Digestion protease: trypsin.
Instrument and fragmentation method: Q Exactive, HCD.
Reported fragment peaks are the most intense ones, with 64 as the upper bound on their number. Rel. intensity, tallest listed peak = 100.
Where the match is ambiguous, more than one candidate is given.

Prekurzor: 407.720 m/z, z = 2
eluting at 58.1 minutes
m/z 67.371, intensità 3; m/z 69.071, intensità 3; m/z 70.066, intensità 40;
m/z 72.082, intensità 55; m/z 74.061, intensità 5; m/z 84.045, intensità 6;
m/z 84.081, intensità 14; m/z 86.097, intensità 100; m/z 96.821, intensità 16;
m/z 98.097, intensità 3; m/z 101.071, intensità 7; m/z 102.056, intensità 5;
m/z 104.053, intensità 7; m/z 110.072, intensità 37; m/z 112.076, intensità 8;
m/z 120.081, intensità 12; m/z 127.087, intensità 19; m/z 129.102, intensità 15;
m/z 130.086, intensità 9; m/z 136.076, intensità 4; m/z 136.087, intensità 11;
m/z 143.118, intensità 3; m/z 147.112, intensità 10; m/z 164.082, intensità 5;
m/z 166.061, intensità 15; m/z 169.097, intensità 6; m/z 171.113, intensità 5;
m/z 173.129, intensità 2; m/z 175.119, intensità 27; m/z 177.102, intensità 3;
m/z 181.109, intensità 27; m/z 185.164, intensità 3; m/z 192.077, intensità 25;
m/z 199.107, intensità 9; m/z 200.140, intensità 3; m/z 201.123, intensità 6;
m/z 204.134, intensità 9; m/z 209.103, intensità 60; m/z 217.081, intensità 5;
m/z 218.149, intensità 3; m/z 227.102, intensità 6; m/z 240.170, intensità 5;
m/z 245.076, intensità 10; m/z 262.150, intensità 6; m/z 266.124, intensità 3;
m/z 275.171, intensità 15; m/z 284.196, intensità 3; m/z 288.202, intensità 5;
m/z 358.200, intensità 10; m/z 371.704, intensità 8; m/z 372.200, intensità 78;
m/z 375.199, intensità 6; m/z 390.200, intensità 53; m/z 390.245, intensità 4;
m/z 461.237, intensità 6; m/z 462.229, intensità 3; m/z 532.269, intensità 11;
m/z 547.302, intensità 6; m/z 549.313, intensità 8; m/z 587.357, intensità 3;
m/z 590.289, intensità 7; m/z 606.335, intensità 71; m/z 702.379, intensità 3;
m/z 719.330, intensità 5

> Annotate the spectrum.
ion	m/z
Imm-L/I	86.097
Imm-H	110.072
Imm-F	120.081
y_1	175.119
a_2	181.109
b_2	209.103
b_3	266.124
y_2	288.202
y_6^2	372.200
y_4	549.313
y_5	606.335

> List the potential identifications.
AHGFNIR - 95%